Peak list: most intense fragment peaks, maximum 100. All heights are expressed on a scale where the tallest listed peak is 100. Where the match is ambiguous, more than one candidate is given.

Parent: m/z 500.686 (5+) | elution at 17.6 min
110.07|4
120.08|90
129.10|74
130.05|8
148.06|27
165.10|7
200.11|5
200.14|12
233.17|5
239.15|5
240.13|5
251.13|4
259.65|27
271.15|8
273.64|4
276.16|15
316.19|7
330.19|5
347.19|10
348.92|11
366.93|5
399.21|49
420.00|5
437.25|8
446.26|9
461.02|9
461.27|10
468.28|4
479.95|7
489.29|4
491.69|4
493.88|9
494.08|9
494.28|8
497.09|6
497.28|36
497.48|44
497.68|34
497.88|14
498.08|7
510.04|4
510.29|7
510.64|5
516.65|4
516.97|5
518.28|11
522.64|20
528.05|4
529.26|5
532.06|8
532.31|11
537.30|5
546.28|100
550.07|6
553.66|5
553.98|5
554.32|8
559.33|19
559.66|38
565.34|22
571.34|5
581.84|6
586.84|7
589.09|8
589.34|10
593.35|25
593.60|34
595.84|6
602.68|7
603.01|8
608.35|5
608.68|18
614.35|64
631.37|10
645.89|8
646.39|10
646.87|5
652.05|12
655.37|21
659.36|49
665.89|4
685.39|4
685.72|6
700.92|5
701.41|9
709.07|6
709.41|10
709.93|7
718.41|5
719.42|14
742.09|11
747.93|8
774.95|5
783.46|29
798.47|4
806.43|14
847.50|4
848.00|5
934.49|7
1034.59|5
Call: NRQFLFQKKHVGRSKAQVAKE
ID confidence: 99%
Close rivals: none
Modified residues: none; Calculated monoisotopic mass: 2498.3982 Da; Intensity explained: 60%; Bonds covered: 14 of 20; Protein: SUMO-activating enzyme subunit 2 (UBA2, Q9UBT2); Location: 58-78
Ions assigned: b4 (546.28), Imm-F (120.08), y16+++ (614.35), b3 (399.21), b5 (659.36), prec-NH3^5 iso1 (497.48), prec-NH3^5 (497.28), prec-NH3^5 iso2 (497.68), y14++ (783.46), y1 (148.06), y15+++ (565.34), y12++ (655.37), y14+++ (522.64), y2 (276.16), y13++ (719.42), prec-NH3^5 iso3 (497.88), b6 (806.43), int(KA) (200.14), y17+++ (652.05), b19+++ (742.09), a4 (518.28), a5 (631.37), y3 (347.19), y4 (446.26), y1-H2O (130.05), y12+++ (437.25), b2 (271.15), y13+++ (479.95), b7 (934.49), y11++ (586.84), b17+++ iso1 (685.72), b9++ (595.84), prec-H2O^5 (497.09), b18+++ (718.41), y10++ (537.30), b5++ (330.19), b3++ (200.11), y15++ iso1 (848.00), b4-NH3 (529.26), y14-NH3++ (774.95), Imm-H (110.07), b17+++ (685.39), y15++ (847.50), b4++ (273.64)

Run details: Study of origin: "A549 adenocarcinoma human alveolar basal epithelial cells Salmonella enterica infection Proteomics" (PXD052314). Species listed for the study: Escherichia coli and Homo sapiens. Experimental condition: strain: A549; material: cells. The experiment did not involve protease digestion of the sample. MS instrument: Orbitrap Exploris 480 | fragmentation: HCD.